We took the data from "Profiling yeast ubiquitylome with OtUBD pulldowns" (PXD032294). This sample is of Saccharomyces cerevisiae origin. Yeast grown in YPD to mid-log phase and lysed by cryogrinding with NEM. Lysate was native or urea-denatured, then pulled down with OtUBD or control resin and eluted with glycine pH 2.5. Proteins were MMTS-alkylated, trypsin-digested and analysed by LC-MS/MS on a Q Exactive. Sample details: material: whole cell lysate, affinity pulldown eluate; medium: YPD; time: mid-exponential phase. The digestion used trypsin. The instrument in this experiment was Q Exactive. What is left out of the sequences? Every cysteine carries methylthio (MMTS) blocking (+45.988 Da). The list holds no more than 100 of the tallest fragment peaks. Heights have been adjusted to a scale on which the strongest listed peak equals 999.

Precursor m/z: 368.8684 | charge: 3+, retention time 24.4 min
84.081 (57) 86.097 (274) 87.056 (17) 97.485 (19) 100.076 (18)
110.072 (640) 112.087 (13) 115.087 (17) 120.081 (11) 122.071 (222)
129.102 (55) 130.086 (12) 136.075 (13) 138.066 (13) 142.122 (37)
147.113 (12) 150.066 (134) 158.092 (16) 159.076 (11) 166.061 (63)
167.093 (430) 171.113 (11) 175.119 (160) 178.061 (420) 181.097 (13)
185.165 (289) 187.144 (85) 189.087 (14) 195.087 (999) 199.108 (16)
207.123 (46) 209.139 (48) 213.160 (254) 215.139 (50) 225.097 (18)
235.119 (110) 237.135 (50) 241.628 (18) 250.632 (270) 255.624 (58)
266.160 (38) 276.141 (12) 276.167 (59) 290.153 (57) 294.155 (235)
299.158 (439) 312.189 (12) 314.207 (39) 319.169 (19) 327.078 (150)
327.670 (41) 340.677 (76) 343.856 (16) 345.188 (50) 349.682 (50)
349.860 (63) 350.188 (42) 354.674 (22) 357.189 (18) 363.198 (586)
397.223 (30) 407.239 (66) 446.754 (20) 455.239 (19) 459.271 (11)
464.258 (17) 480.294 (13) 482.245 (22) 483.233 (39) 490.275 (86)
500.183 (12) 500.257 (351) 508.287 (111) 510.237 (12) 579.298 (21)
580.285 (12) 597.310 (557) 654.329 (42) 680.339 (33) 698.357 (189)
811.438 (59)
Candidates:
#1 GHVLTPHSTR, probability 99%
Formula: C47H77N17O14
Precursor mass error: -0.2 ppm
Bonds covered: 9 of 9
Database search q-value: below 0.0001
From protein: Protein LDB19 (LDB19, Q12502)
Neutral mass: 1103.583 Da
Order not fixed by the main ion series: none
Assigned peaks:
m/z 86.10: imm. L/I
m/z 110.07: imm. H
m/z 112.09: imm. R-NH3
m/z 158.09: y1-NH3
m/z 167.09: a2
m/z 171.11: internal-TP-CO
m/z 175.12: y1
m/z 181.10: internal-TP-H2O
m/z 185.17: internal-VL-CO
m/z 187.14: internal-LT-CO
m/z 189.09: internal-ST
m/z 195.09: b2
m/z 199.11: internal-TP
m/z 207.12: internal-PH-CO
m/z 209.14: internal-HV-CO
m/z 213.16: internal-VL
m/z 215.14: internal-LT
m/z 225.10: internal-HS
m/z 235.12: internal-PH
m/z 237.14: internal-HV
m/z 241.63: y4-H2O++
m/z 250.63: y4++
m/z 266.16: a3
m/z 276.17: y2
m/z 290.15: y5-H2O++
m/z 294.16: b3
m/z 299.16: y5++
m/z 312.19: internal-LTP
m/z 314.21: internal-VLT
m/z 340.68: y6-H2O++
m/z 345.19: y3-H2O
m/z 349.68: y6++
m/z 349.86: y9+++
m/z 363.20: y3
m/z 397.22: y7-H2O++
m/z 407.24: b4
m/z 446.75: y8-H2O++
m/z 480.29: a5
m/z 482.25: y4-H2O
m/z 483.23: y4-NH3
m/z 490.28: b5-H2O
m/z 500.26: y4
m/z 508.29: b5
m/z 579.30: y5-H2O
m/z 580.29: y5-NH3
m/z 597.31: y5
m/z 698.36: y6
m/z 811.44: y7